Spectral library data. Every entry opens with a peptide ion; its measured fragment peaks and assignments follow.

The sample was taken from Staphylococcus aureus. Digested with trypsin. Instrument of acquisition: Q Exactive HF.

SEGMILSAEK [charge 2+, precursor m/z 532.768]
mz 84.0450 intens 9 "immonium E-H2O"
mz 84.0814 intens 18 "immonium K-NH3"
mz 86.0970 intens 56 "immonium L/I"
mz 87.0559 intens 6
mz 98.0605 intens 4
mz 102.0554 intens 15 "immonium E"
mz 104.0533 intens 10 "immonium M"
mz 105.0663 intens 4
mz 110.0717 intens 8
mz 113.0713 intens 8
mz 115.0870 intens 3
mz 120.0811 intens 5
mz 126.0552 intens 41
mz 129.1025 intens 22 "y1-H2O"
mz 130.0865 intens 13 "y1-NH3"
mz 136.0758 intens 13
mz 144.0657 intens 10
mz 147.1130 intens 25 "y1"
mz 153.0659 intens 4
mz 154.0500 intens 38
mz 158.0927 intens 5
mz 159.0765 intens 8 "internal SA"
mz 161.0744 intens 5 "internal GM-CO"
mz 169.1337 intens 4
mz 171.0766 intens 30
mz 172.0605 intens 5
mz 175.1191 intens 29
mz 189.0712 intens 10 "internal GM"
mz 189.0872 intens 100 "a2"
mz 199.1806 intens 7 "internal IL-CO"
mz 201.0872 intens 4 "internal AE"
mz 201.1236 intens 10 "internal LS"
mz 207.1129 intens 5
mz 213.0869 intens 3
mz 215.1391 intens 3
mz 217.0821 intens 47 "b2"
mz 217.1371 intens 13 "internal MI-CO"
mz 227.1755 intens 5 "internal IL"
mz 230.1137 intens 18
mz 240.1343 intens 7
mz 245.1320 intens 10 "internal MI"
mz 254.1501 intens 8
mz 255.0977 intens 3
mz 256.0928 intens 6 "b3-H2O"
mz 257.1318 intens 4
mz 258.1452 intens 17 "y2-H2O"
mz 271.1767 intens 10
mz 274.1035 intens 53 "b3"
mz 276.1555 intens 14 "y2"
mz 288.1197 intens 5 "internal SAE"
mz 302.1533 intens 19 "internal GMI"
mz 329.1273 intens 4
mz 329.1460 intens 9
mz 347.1927 intens 18 "y3"
mz 385.1904 intens 4
mz 401.2037 intens 5 "internal LSAE"
mz 416.2128 intens 4 "y4-H2O"
mz 417.2452 intens 6
mz 434.2247 intens 41 "y4"
mz 442.2108 intens 6
mz 529.2976 intens 3 "y5-H2O"
mz 547.3089 intens 30 "y5"
mz 660.3930 intens 19 "y6"
mz 848.4550 intens 16 "y8"
Reliability: secure, 99%

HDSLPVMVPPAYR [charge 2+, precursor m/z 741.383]
mz 110.0717 intens 100 "immonium H"
mz 120.0811 intens 11
mz 129.1025 intens 20
mz 130.0867 intens 11
mz 136.0759 intens 17 "immonium Y"
mz 147.1130 intens 13
mz 156.0768 intens 8
mz 169.0975 intens 10 "internal PA"
mz 169.1338 intens 7 "internal PV-CO"
mz 173.0922 intens 7
mz 173.1288 intens 5 "internal SL-CO"
mz 175.1192 intens 16 "y1"
mz 181.1086 intens 11
mz 183.1492 intens 5 "internal LP-CO"
mz 186.1236 intens 6
mz 187.1081 intens 5
mz 187.1443 intens 13
mz 197.1289 intens 9 "internal PV"
mz 201.0871 intens 8
mz 201.1236 intens 8 "internal SL"
mz 211.1445 intens 5 "internal LP"
mz 213.9219 intens 5
mz 213.9338 intens 5
mz 214.1189 intens 9
mz 215.1394 intens 8
mz 216.0982 intens 6
mz 225.0986 intens 4 "a2"
mz 229.1188 intens 5
mz 230.0774 intens 9
mz 235.0827 intens 8 "b2-H2O"
mz 244.0931 intens 5
mz 253.0934 intens 62 "b2"
mz 266.1501 intens 4 "internal PPA"
mz 285.1344 intens 4
mz 292.1043 intens 18
mz 299.0621 intens 4
mz 304.1045 intens 9
mz 310.1764 intens 5
mz 312.1200 intens 4
mz 322.1149 intens 20 "b3-H2O"
mz 328.1687 intens 7 "internal PVM"
mz 329.1460 intens 20
mz 340.1255 intens 38 "b3"
mz 383.1935 intens 6
mz 397.2076 intens 5
mz 407.2033 intens 8
mz 425.2149 intens 13 "a4"
mz 435.1989 intens 13 "b4-H2O"
mz 453.2097 intens 11 "b4"
mz 543.2935 intens 10
mz 544.2749 intens 8
mz 586.2985 intens 23 "y5-NH3"
mz 603.3246 intens 35 "y5"
mz 681.3331 intens 6
mz 702.3947 intens 7 "y6"
mz 812.3729 intens 4
mz 833.4377 intens 8 "y7"
mz 925.4609 intens 4
mz 932.5003 intens 5 "y8"
mz 1029.5555 intens 85 "y9"
mz 1054.4983 intens 4
mz 1142.6337 intens 5 "y10"
mz 1229.6705 intens 17 "y11"
mz 1344.6984 intens 8 "y12"
Reliability: secure, 99%

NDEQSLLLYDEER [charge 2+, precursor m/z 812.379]
mz 120.0811 intens 32
mz 129.0660 intens 13
mz 129.1025 intens 17
mz 136.0758 intens 25 "immonium Y"
mz 147.1130 intens 13
mz 157.0973 intens 22
mz 158.0927 intens 20 "y1-NH3"
mz 169.1336 intens 13
mz 175.1192 intens 96 "y1"
mz 183.1132 intens 11 "internal SL-H2O"
mz 184.0717 intens 14
mz 185.0561 intens 13
mz 187.0715 intens 29
mz 200.1395 intens 15
mz 201.1237 intens 17 "internal SL"
mz 202.0824 intens 19 "a2"
mz 213.0508 intens 16 "b2-NH3"
mz 227.1755 intens 11 "internal LL"
mz 228.1344 intens 13
mz 229.1186 intens 16
mz 230.0774 intens 79 "b2"
mz 233.1320 intens 21
mz 240.0981 intens 17 "internal EQ-H2O"
mz 241.0822 intens 12 "internal EE-H2O"
mz 245.0769 intens 17 "internal DE"
mz 253.0932 intens 14
mz 257.1608 intens 15
mz 258.1087 intens 12 "internal EQ"
mz 259.0928 intens 18 "internal EE"
mz 283.1440 intens 14
mz 286.1394 intens 23
mz 304.1618 intens 50 "y2"
mz 311.1397 intens 17
mz 311.1708 intens 14
mz 316.1142 intens 38
mz 327.1303 intens 14
mz 341.1095 intens 11 "b3-H2O"
mz 342.0928 intens 15 "b3-NH3"
mz 359.1199 intens 51 "b3"
mz 415.1818 intens 32
mz 423.1985 intens 12
mz 425.1823 intens 43
mz 426.1854 intens 49
mz 433.2046 intens 62 "y3"
mz 450.2205 intens 14
mz 458.2405 intens 18
mz 511.2744 intens 11
mz 539.2693 intens 13
mz 548.2324 intens 31 "y4"
mz 587.2793 intens 35
mz 711.2949 intens 73 "y5"
mz 757.3846 intens 49
mz 795.4241 intens 20
mz 824.3785 intens 95 "y6"
mz 870.4686 intens 34
mz 937.4631 intens 100 "y7"
mz 983.5524 intens 24
mz 1050.5472 intens 38 "y8"
mz 1094.5909 intens 11
mz 1112.5947 intens 30
mz 1137.5795 intens 70 "y9"
mz 1211.6652 intens 13
mz 1248.6154 intens 15 "y10-NH3"
mz 1265.6379 intens 19 "y10"
Reliability: secure, 99%

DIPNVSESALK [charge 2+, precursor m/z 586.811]
mz 84.0814 intens 12 "immonium K-NH3"
mz 86.0970 intens 26 "immonium L/I"
mz 88.0399 intens 4 "a1"
mz 104.0533 intens 2
mz 115.0869 intens 5
mz 125.0712 intens 3
mz 129.1025 intens 14 "y1-H2O"
mz 130.0864 intens 12 "y1-NH3"
mz 141.1023 intens 8
mz 147.1129 intens 22 "y1"
mz 156.1020 intens 11
mz 167.0817 intens 13
mz 183.1131 intens 5
mz 184.0973 intens 2
mz 184.1082 intens 12 "internal PN-CO"
mz 186.1238 intens 4 "internal NV-CO"
mz 195.0766 intens 3
mz 201.1236 intens 100 "a2"
mz 212.1031 intens 72 "internal PN"
mz 213.7617 intens 2
mz 214.1189 intens 4 "internal NV"
mz 217.0820 intens 4 "internal SE"
mz 229.1185 intens 5 "b2"
mz 242.1864 intens 3 "y2-H2O"
mz 260.1970 intens 12 "y2"
mz 266.1500 intens 7
mz 283.1766 intens 5
mz 286.1033 intens 3 "internal SES-H2O"
mz 304.1138 intens 3 "internal SES"
mz 311.1714 intens 19 "internal PNV"
mz 331.2342 intens 6 "y3"
mz 353.1823 intens 4
mz 357.1406 intens 10
mz 363.1665 intens 3
mz 375.1510 intens 7 "internal SESA"
mz 380.1936 intens 2
mz 381.1756 intens 4
mz 398.2032 intens 4 "internal PNVS"
mz 418.2661 intens 20 "y4"
mz 451.2292 intens 2
mz 456.2096 intens 2
mz 460.2394 intens 2
mz 464.2435 intens 6 "y9-NH3++"
mz 470.2248 intens 3
mz 470.2618 intens 5
mz 472.7563 intens 16 "y9++"
mz 488.2358 intens 3
mz 509.2355 intens 2
mz 527.2465 intens 2 "internal PNVSE"
mz 529.2980 intens 3 "y10++"
mz 547.3093 intens 10 "y5"
mz 570.2536 intens 2
mz 614.2775 intens 3 "internal PNVSES"
mz 634.3406 intens 38 "y6"
mz 650.2766 intens 2
mz 657.3199 intens 2
mz 667.3052 intens 4
mz 668.2893 intens 3
mz 685.3152 intens 6
mz 733.4094 intens 27 "y7"
mz 743.3939 intens 2
mz 830.4260 intens 8 "y8-NH3"
mz 847.4521 intens 34 "y8"
mz 944.5052 intens 16 "y9"
Reliability: secure, 99%